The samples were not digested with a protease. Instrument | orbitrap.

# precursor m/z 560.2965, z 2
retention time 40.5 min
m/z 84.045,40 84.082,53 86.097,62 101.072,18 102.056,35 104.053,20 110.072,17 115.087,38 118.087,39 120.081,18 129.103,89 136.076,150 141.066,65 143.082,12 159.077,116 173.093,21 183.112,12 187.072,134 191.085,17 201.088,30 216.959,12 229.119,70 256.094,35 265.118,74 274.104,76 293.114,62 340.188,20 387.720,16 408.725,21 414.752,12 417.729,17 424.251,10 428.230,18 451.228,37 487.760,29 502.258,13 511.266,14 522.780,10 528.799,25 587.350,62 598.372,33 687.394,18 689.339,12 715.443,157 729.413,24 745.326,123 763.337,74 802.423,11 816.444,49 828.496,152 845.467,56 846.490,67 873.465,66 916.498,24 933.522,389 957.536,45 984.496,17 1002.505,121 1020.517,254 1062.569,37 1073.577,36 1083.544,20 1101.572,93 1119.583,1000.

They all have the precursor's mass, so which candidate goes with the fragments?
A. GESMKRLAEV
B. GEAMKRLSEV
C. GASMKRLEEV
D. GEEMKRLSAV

A, which is GESMKRLAEV.

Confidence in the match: 0.99
Ion assignments: Imm-E-H2O at 84.045, Imm-K-NH3 at 84.082, Imm-L/I at 86.097, Imm-E at 102.056, Imm-M at 104.053, y1+ at 118.087, a2+ at 159.077, b2+ at 187.072, y2-H2O+ at 229.119, b3-H2O+ at 256.094, b3+ at 274.104, b8-H2O++ at 428.230, y9-H2O++ at 522.780, y5+ at 587.350, b6+ at 689.339, y6+ at 715.443, b7+ at 802.423, a8+ at 845.467, y7+ at 846.490, b8+ at 873.465, y8-NH3+ at 916.498, y8+ at 933.522, b9-H2O+ at 984.496, b9+ at 1002.505, y9+ at 1062.569, parent+ at 1119.583